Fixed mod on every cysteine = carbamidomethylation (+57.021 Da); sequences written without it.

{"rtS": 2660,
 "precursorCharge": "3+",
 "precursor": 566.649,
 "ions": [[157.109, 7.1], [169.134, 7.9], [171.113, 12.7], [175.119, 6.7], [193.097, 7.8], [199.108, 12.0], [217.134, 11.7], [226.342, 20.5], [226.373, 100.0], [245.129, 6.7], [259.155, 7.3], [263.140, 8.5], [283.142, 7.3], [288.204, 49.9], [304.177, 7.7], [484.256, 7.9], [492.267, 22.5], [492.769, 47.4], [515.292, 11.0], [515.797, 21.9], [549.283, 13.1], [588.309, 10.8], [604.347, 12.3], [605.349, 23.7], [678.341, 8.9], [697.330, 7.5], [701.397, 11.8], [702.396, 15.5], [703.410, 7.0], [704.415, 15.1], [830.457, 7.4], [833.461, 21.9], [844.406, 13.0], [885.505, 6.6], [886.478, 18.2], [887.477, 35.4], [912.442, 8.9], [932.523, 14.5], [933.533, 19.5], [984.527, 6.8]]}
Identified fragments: 157.109: y(1)-H2O, 175.119: y(1), 288.204: y(2), 885.505: y(8)
Candidates:
1) YKEAAHLLNDALAIR	0.60
Measured neutral mass: 1696.925 Da

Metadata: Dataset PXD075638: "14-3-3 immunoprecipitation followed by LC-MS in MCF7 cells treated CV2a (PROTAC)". This sample is of Homo sapiens origin. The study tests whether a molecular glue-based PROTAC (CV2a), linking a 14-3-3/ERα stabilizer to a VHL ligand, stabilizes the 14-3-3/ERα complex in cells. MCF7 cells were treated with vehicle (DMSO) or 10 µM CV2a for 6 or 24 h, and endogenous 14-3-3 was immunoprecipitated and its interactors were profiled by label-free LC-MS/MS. Experimental condition: strain: MCF7; material: cells; extract: pan-14-3-3 immunoprecipitation. Protease for the digest: trypsin. How were the spectra acquired? On Orbitrap Exploris 480, using HCD.